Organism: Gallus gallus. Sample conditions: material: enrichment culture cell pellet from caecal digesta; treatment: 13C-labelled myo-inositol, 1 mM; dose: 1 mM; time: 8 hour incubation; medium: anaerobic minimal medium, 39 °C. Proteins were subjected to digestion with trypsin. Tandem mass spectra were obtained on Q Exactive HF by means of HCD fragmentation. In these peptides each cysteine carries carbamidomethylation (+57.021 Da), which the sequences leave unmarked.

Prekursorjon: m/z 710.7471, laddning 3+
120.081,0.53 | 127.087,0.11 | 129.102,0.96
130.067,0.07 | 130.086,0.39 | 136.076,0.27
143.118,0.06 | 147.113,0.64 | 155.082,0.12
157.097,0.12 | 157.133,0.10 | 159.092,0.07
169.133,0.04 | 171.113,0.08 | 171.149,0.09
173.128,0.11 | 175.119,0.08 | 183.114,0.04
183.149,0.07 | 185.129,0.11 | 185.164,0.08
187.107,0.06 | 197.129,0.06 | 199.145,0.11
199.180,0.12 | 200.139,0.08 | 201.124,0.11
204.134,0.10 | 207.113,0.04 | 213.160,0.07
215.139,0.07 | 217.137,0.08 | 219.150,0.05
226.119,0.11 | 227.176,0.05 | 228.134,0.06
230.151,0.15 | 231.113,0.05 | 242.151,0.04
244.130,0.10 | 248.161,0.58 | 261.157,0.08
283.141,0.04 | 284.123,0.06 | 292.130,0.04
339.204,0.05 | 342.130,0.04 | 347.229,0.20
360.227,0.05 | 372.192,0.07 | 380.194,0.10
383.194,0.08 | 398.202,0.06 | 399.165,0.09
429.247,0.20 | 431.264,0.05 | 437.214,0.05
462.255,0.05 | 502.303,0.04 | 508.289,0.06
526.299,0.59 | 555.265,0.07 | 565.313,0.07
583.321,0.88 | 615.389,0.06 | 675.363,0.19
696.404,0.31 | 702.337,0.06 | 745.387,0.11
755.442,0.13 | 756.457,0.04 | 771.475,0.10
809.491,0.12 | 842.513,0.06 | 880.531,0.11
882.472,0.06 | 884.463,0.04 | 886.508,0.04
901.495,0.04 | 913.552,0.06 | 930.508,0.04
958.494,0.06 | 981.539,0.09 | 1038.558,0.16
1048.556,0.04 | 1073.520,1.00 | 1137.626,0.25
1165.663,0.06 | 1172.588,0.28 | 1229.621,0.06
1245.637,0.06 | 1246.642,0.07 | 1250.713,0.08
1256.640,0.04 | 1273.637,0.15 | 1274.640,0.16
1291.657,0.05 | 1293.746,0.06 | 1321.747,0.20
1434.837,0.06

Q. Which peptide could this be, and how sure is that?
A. GVSLELRPGEVLALLGPPGAGK - high, 99%

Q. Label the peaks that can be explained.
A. 127.087: internal-PG-CO | 129.102: a2 | 130.086: y1-NH3 | 143.118: internal-LG-CO | 147.113: y1 | 155.082: internal-PG | 157.097: b2 | 157.133: internal-LA-CO | 171.113: internal-LG | 173.128: internal-SL-CO | 183.114: internal-SL-H2O | 185.129: internal-LA | 185.164: internal-VL-CO | 187.107: y2-NH3 | 199.180: internal-LL-CO | 201.124: internal-SL | 204.134: y2 | 213.160: internal-VL | 226.119: b3-H2O | 227.176: internal-LL | 244.130: b3 | 283.141: internal-PGAG | 284.123: internal-PGE | 339.204: b4-H2O | 380.194: internal-PPGAG | 383.194: internal-PGEV | 429.247: y5 | 526.299: y6 | 583.321: y7 | 696.404: y8 | 755.442: b7 | 809.491: y9 | 880.531: y10 | 1038.558: b10 | 1137.626: b11 | 1250.713: b12 | 1293.746: a13 | 1321.747: b13 | 1434.837: b14

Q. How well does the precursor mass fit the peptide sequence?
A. Calculation gives m/z 710.7476, hence an error of -0.6 ppm.

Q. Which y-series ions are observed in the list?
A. y1, y2, y5, y6, y7, y8, y9 and y10.